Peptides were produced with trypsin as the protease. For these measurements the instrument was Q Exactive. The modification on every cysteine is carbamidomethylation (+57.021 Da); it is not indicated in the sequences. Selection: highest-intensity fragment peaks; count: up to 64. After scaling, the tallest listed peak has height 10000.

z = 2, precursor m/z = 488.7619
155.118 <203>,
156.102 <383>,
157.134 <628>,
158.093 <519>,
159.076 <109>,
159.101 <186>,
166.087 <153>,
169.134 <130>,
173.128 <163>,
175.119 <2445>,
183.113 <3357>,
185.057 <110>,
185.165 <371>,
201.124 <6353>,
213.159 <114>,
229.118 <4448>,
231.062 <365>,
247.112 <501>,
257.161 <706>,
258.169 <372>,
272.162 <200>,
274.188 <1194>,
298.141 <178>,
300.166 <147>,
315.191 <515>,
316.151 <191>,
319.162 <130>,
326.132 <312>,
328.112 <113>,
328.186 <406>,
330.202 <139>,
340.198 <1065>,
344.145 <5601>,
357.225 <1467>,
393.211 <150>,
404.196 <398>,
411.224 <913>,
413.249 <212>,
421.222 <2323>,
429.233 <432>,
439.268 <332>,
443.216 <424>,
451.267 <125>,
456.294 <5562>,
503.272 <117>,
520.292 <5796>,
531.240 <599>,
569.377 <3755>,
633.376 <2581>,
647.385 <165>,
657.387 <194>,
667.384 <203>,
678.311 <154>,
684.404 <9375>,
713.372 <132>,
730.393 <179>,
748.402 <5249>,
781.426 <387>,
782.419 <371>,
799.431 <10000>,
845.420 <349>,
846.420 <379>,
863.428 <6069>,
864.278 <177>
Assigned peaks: 175.119 y1, 274.188 y2, 421.222 y3, 520.292 y4, 633.376 y5, 748.402 y6, 863.428 y7, 229.118 b2, 344.145 b3, 158.093 y1-NH3, 257.161 y2-NH3, 357.225 y3-CH4SO, 404.196 y3-NH3, 456.294 y4-CH4SO, 569.377 y5-CH4SO, 684.404 y6-CH4SO, 730.393 y6-H2O, 799.431 y7-CH4SO, 845.420 y7-H2O, 326.132 b3-H2O, 201.124 a2, 316.151 a3, 185.165 int(IV-CO), 213.159 int(IV), 231.062 int(DD), 247.112 int(VM[+15.9949]), 328.186 int(DIV), 443.216 int(DDIV), 846.420 y7-H2O isotope
Best candidate: IDDIVM[+15.9949]VR - 99%
Modified residues: oxidation on M6
Molecular formula: C41H73N11O14S
Bonds covered: 7 of 7